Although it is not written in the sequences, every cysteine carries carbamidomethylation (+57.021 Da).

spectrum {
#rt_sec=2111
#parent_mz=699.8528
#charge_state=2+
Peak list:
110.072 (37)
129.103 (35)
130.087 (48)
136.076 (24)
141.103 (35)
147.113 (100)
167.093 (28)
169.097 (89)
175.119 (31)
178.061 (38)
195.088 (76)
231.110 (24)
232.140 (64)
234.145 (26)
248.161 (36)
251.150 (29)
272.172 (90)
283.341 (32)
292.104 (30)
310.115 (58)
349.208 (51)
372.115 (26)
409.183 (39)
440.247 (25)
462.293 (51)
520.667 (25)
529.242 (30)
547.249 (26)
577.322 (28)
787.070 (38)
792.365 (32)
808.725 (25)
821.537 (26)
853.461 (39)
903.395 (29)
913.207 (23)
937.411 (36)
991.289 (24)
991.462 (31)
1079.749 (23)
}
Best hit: GHDVHLYDITTK 99%
PTMs: none; Molecular formula: C62H95N17O20; Calculated monoisotopic mass: 1397.6939 Da; Error: -2.1 ppm; Matched intensity: 50%; Backbone bonds with an ion: 9 of 11; Observed mass: 1397.691 Da; Order taken from the database: G1-H2, L6-Y7
Matched peaks:
immonium H 110.072
y1-H2O 129.103
y1-NH3 130.087
immonium Y 136.076
y1 147.113
a2 167.093
b2 195.088
y2 248.161
internal HL 251.150
b3-H2O 292.104
b3 310.115
y3 349.208
b4 409.183
y4 462.293
internal HLYD 529.242
y5 577.322
y7 853.461
b8 937.411

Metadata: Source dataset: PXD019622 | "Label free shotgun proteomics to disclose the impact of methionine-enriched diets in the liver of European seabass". The sample was obtained from Dicentrarchus labrax. Enzymatic digestion was performed using trypsin. Instrument for these spectra: Q Exactive.